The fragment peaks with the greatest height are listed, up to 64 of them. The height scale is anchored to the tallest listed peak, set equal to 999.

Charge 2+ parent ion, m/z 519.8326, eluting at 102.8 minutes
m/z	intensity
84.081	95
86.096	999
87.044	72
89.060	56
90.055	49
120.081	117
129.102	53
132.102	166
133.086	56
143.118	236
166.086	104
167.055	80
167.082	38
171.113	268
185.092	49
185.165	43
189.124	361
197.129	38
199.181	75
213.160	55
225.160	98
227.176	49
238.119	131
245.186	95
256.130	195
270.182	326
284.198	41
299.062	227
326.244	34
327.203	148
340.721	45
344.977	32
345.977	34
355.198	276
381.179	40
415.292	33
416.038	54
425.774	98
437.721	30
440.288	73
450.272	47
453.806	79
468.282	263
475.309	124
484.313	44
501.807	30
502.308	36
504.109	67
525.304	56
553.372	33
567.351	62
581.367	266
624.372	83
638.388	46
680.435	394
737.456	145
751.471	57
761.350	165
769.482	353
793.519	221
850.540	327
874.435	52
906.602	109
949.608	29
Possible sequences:
  GLVPSAVLIVA (99%)
Modified residues: none
Precursor mass error: +2.1 ppm
Share of listed intensity explained: 56%
Source protein: UBX domain-containing protein 1 (UBXN1, Q04323)
Residues: 282-292
Protein's organism: Homo sapiens
Measured neutral mass: 1037.651 Da
Residues whose order the peaks leave open: G1-L2, P4-A6
Peak assignments: 86.10 -> L/I immonium, 90.06 -> y1, 143.12 -> a2, 167.08 -> internal-PS-H2O, 171.11 -> b2, 185.09 -> internal-PS, 185.17 -> internal-LV-CO, 189.12 -> y2, 197.13 -> internal-VP, 199.18 -> internal-LI-CO, 213.16 -> internal-LV, 227.18 -> internal-LI, 238.12 -> internal-PSA-H2O, 256.13 -> internal-PSA, 270.18 -> b3, 284.20 -> y3-H2O, 326.24 -> internal-VLI, 355.20 -> internal-VPSA, 415.29 -> y4, 468.28 -> internal-PSAVL, 525.30 -> b6, 624.37 -> b7, 737.46 -> b8, 751.47 -> y8-H2O, 769.48 -> y8, 850.54 -> b9, 949.61 -> b10
Probably mixed in: KLLEPVLLL (2+, m/z 519.35): 132.10 -> y1, 245.19 -> y2, 484.31 -> b4, 581.37 -> b5, 680.44 -> b6, 793.52 -> b7, 906.60 -> b8

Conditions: The specimen is from Homo sapiens. The sample: run type: fraction series; strain: SK-N-MC expressing HLA-A*02:01; material: cells; health: Ewing sarcoma; treatment: interferon gamma; dose: 100 IU/mL; time: 24 h; extract: HLA class I peptides (bb7.2 immunoprecipitation); fraction: 3. Data were acquired on peptides that had not been treated with a protease. Spectra were recorded on Orbitrap Fusion using HCD fragmentation.